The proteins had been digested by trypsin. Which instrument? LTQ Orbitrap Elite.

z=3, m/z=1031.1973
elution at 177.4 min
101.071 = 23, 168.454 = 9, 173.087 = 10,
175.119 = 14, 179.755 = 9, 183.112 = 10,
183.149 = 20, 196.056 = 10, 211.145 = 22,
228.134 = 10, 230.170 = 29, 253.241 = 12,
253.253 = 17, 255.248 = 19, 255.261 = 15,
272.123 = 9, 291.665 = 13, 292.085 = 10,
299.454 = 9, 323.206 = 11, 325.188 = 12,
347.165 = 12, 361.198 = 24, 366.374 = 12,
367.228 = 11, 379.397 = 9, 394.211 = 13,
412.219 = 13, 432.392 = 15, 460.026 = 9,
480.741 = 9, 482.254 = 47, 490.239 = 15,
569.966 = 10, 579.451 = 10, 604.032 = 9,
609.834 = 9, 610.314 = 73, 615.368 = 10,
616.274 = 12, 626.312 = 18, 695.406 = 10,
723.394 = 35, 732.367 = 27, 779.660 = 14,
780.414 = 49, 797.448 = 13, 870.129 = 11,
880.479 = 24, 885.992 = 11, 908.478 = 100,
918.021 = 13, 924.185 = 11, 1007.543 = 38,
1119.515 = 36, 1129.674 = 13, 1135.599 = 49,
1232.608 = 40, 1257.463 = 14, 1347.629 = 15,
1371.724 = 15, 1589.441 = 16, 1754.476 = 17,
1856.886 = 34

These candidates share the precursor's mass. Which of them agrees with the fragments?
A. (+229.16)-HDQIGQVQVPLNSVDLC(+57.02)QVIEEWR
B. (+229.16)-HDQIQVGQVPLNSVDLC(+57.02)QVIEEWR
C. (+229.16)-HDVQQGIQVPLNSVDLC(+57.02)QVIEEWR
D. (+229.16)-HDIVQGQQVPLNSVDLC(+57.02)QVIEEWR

Choice A, (+229.16)-HDQIGQVQVPLNSVDLC(+57.02)QVIEEWR. The counts of b and y ions that match are 15 for A, 13 for B, 11 for C and 11 for D.

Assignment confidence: confident
Identified fragments: imm Q = 101.07, y1 = 175.12, PL-CO internal = 183.15, PL internal = 211.15, QV internal = 228.13, whole tag = 230.17, QVP internal = 325.19, y2 = 361.20, b1 = 367.23, PLNS internal = 412.22, b2 = 482.25, y3 = 490.24, b3 = 610.31, PLNSVD internal = 626.31, a4 = 695.41, b4 = 723.39, y5 = 732.37, b5 = 780.41, a6 = 880.48, b6 = 908.48, b7 = 1007.54, y8 = 1119.52, b8 = 1135.60, y9 = 1232.61, y10 = 1347.63